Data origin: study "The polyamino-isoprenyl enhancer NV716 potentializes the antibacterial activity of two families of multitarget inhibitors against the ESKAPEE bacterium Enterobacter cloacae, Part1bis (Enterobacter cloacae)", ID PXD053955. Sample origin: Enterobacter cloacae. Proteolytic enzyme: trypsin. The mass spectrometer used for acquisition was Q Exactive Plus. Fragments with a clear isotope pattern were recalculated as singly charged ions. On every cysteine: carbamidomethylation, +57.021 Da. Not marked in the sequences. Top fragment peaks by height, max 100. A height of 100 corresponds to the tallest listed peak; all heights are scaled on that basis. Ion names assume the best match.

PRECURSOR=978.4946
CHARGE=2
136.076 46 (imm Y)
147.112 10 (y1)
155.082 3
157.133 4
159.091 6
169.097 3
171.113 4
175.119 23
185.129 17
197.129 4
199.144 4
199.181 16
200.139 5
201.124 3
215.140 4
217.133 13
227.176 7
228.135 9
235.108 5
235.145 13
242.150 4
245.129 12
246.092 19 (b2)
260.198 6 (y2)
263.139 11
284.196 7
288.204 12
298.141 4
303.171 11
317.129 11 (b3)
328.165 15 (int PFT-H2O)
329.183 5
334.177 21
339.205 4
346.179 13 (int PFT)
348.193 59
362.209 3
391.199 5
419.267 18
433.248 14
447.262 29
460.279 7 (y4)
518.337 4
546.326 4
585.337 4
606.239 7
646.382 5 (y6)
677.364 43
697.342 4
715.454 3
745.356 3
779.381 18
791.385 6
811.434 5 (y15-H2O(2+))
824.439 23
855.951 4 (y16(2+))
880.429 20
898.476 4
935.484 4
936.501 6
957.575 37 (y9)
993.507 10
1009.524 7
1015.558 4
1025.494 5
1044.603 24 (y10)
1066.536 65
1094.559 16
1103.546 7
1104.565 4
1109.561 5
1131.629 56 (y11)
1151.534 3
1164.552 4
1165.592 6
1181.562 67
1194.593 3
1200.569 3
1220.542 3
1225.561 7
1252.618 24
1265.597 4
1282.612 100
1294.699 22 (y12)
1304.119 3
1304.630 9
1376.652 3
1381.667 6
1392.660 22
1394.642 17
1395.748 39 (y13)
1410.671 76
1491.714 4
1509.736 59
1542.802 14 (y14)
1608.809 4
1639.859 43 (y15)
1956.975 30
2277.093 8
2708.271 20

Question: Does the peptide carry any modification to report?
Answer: The answer is no.

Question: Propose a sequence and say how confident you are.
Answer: MNAPFTYSSPTLSVEALK (confidence 99%)

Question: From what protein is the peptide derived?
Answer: Alpha-1,4 glucan phosphorylase (glgP, A0A7H8UCN5), residues 1 to 18.